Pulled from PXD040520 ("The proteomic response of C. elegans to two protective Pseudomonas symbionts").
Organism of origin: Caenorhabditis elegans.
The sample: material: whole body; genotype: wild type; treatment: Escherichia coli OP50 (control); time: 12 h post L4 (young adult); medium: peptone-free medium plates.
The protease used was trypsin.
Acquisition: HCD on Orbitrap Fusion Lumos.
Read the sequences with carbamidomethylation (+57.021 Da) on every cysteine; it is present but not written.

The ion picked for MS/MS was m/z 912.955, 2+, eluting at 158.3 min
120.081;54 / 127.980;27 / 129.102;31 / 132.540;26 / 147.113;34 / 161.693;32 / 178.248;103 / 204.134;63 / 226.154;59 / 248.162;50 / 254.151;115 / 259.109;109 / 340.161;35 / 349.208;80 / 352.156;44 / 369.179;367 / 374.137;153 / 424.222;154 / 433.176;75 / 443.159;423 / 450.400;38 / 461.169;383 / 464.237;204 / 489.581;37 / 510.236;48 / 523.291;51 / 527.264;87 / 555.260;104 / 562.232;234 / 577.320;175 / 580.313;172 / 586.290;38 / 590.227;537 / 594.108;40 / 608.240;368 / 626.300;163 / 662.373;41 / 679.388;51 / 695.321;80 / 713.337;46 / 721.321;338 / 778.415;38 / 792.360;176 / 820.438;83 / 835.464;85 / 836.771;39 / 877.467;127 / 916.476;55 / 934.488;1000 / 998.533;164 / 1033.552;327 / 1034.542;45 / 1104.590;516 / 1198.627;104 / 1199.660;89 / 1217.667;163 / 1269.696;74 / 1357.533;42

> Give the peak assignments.
147.113 y1 +K
248.162 y2 +T
349.208 y3 +T
464.237 y4 +D
577.320 y5 +I
820.438 y8 +GSV
877.467 y9 +G
934.488 y10 +G
1033.552 y11 +V
1104.590 y12 +A
1217.667 y13 +I
259.109 b2 +(-17.03)-QF
374.137 b3 +D
461.169 b4 +S
608.240 b5 +F
721.321 b6 +I
792.360 b7 +A
129.102 y1-H2O
916.476 y10-H2O
1199.660 y13-H2O
443.159 b4-H2O
590.227 b5-H2O
433.176 a4
120.081 imm F

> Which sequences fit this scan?
(-17.03)-QFDSFIAVGGGSVIDTTK, secure

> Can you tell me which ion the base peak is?
Ion y10 is the peak at m/z 934.488: the last 10 residues (GGGSVIDTTK), charge 1+.

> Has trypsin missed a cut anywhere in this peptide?
No site was missed.